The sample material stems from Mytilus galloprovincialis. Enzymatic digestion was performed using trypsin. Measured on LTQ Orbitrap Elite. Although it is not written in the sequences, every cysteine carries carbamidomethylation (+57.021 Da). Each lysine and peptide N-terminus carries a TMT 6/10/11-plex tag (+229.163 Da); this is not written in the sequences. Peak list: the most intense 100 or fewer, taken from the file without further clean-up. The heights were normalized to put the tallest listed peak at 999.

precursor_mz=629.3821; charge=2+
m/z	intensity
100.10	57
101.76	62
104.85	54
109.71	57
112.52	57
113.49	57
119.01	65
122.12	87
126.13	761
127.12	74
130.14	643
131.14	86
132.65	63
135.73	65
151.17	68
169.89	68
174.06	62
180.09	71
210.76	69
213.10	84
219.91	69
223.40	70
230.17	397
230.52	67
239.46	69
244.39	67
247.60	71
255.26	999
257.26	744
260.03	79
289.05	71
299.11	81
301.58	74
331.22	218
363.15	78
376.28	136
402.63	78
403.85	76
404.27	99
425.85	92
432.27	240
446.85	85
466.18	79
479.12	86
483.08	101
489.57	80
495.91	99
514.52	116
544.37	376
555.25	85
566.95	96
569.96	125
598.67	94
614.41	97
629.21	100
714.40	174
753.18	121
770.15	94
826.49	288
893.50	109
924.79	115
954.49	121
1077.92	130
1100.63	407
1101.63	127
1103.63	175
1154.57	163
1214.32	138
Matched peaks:
* 376.28 = y1 +K
* 544.37 = y3 +PA
* 826.49 = y6 +PAN
* 331.22 = b1 +T
* 432.27 = b2 +T
* 714.40 = b5 +PAN
* 404.27 = a2
* 230.17 = cleaved tag
* 126.13 = reporter ion
* 127.12 = reporter ion
* 130.14 = reporter ion
* 131.14 = reporter ion
Likeliest peptide: TTPANPAK
Assignment confidence: moderate, 80%
Next best: other [very weak, 20%]